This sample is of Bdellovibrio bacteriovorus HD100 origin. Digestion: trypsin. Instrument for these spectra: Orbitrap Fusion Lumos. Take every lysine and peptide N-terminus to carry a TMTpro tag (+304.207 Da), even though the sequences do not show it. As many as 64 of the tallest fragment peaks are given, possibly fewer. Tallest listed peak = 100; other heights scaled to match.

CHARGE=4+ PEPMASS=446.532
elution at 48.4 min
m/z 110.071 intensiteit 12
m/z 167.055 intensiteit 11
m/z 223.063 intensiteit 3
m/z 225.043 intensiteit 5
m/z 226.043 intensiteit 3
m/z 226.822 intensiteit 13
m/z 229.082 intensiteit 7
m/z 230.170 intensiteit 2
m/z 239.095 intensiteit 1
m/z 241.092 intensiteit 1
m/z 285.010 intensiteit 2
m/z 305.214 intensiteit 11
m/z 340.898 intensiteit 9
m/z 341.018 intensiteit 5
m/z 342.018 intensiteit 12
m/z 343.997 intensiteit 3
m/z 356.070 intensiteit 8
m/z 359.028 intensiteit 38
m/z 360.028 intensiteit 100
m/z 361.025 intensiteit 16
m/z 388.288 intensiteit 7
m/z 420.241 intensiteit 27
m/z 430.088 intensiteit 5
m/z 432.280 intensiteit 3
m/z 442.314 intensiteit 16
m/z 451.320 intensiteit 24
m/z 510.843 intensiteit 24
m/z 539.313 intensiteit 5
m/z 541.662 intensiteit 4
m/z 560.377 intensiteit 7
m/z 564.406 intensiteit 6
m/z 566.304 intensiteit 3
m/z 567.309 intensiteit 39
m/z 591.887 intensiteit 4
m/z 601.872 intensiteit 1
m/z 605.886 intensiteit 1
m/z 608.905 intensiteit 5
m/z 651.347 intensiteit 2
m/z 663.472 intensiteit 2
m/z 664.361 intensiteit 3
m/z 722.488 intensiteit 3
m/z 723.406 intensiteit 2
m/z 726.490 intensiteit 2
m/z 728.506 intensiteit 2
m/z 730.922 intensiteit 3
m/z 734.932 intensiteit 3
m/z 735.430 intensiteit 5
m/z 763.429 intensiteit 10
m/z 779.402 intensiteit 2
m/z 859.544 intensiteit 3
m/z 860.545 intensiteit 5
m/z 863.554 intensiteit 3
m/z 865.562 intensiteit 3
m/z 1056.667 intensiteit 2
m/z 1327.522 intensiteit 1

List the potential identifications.
DFPVHKK
Certainty: 0.99
Also possible: none found

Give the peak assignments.
b2 567.309, b1 420.241, y1 451.320, y3++ 510.843, y2++ 442.314, immonium H 110.071, cleaved tag 305.214, b4 763.429, y3+++ 340.898, y4++ 560.377, a2 539.313, a4 735.430, y5++ 608.905, b3 664.361

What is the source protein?
Probable GTP-binding protein EngB (engB, Q6MPP2), residues 25 to 31.

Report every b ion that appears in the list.
b1, b2, b3 and b4.